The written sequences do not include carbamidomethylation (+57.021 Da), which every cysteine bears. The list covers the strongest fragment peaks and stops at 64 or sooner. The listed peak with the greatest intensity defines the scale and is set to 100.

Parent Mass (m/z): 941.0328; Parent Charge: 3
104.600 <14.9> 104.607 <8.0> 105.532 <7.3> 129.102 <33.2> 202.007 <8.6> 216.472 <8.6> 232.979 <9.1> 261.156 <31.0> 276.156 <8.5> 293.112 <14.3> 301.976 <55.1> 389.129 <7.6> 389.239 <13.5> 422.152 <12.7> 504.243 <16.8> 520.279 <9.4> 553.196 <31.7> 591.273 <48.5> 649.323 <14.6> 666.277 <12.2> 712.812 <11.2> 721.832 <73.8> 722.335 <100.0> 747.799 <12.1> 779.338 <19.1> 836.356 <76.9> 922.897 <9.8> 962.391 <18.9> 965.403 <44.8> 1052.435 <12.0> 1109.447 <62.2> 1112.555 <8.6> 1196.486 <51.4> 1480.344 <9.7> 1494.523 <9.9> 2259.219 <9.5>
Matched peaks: y3 at 261.16, y6 at 504.24, y7 at 591.27, y9 at 779.34, y10 at 836.36, y11 at 965.40, y12 at 1052.44, y13 at 1109.45, y14 at 1196.49, b10 at 962.39, b16^2 at 747.80, y1-H2O at 129.10, int SGDE at 389.13
Proposed peptide: GGKSEGEEGMSSGDEGMSGSEGGMSGGEGGK (0.90)
Mods: none
Chemical formula: C105H169N33O52S3
Theoretical neutral mass: 2820.0756 Da
Precursor mass error: +0.3 ppm
Intensity explained: 49%
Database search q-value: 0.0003
Neutral mass: 2820.077 Da

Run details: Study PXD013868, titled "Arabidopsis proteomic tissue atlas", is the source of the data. Taxon: Arabidopsis thaliana. Atlas of the proteome and phosphoproteome of 30 tissues of Arabidopsis thaliana Col-0, with protein complex profiling by size-exclusion chromatography in leaf, flower and root, and a seed protein chase experiment with cycloheximide or MG132 over 8 to 24 h. Each sample was deeply fractionated offline, so runs are fractions of samples. Conditions of this sample: strain: Columbia-0; genotype: wild type. The sample was digested using trypsin. Acquisition details: instrument Q Exactive HF, fragmentation HCD.